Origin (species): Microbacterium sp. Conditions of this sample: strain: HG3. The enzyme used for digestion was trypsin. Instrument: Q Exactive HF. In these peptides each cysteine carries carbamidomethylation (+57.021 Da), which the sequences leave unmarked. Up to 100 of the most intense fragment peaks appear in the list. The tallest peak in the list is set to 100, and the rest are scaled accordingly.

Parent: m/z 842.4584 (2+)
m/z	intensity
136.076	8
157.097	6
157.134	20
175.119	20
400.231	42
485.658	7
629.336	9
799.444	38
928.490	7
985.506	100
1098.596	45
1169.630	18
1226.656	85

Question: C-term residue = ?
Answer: The residue is arginine (R).

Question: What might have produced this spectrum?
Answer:
1) VGSTLGALGEGLTQPQR	near certain, 99%

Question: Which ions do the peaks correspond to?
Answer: 157.097 [b2] | 175.119 [y1] | 400.231 [y3] | 629.336 [y5] | 799.444 [y7] | 928.490 [y8] | 985.506 [y9] | 1098.596 [y10] | 1169.630 [y11] | 1226.656 [y12]

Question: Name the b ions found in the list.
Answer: b2.